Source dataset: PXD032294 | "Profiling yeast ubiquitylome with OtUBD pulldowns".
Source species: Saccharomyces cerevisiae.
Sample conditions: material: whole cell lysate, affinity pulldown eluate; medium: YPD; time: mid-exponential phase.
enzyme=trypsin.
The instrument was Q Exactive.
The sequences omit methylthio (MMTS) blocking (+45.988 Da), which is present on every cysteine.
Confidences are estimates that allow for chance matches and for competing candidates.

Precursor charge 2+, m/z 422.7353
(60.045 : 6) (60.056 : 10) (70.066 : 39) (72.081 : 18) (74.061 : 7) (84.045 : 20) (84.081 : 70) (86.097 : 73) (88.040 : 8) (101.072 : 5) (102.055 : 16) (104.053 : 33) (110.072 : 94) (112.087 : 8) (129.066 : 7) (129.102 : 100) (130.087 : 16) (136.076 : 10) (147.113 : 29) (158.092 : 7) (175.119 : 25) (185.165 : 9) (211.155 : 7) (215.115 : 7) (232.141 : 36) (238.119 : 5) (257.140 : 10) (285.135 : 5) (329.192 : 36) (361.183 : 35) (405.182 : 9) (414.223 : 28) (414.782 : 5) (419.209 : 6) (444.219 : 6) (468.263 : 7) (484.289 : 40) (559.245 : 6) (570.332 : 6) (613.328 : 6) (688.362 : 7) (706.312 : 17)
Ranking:
1. RVIDEGR, 0.95
PTMs: none; Formula: C34H61N13O12; Monoisotopic mass: 843.4563 Da; Precursor neutral mass: 843.456 Da; Order taken from the database: V2-D4
Interpreted peaks:
(60.045 : 6)(unassigned) (60.056 : 10)(unassigned) (70.066 : 39)(unassigned) (72.081 : 18)(Imm-V) (74.061 : 7)(unassigned) (84.045 : 20)(Imm-E-H2O) (84.081 : 70)(unassigned) (86.097 : 73)(Imm-L/I) (88.040 : 8)(Imm-D) (101.072 : 5)(unassigned) (102.055 : 16)(Imm-E) (104.053 : 33)(unassigned) (110.072 : 94)(unassigned) (112.087 : 8)(Imm-R-NH3) (129.066 : 7)(unassigned) (129.102 : 100)(unassigned) (130.087 : 16)(unassigned) (136.076 : 10)(unassigned) (147.113 : 29)(unassigned) (158.092 : 7)(y(1)-NH3+) (175.119 : 25)(y(1)+) (185.165 : 9)(unassigned) (211.155 : 7)(unassigned) (215.115 : 7)(y(2)-NH3+) (232.141 : 36)(y(2)+) (238.119 : 5)(unassigned) (257.140 : 10)(unassigned) (285.135 : 5)(unassigned) (329.192 : 36)(unassigned) (361.183 : 35)(y(3)+) (405.182 : 9)(unassigned) (414.223 : 28)(p-NH3++) (414.782 : 5)(unassigned) (419.209 : 6)(unassigned) (444.219 : 6)(unassigned) (468.263 : 7)(unassigned) (484.289 : 40)(b(4)+) (559.245 : 6)(unassigned) (570.332 : 6)(unassigned) (613.328 : 6)(b(5)+) (688.362 : 7)(y(6)+) (706.312 : 17)(unassigned)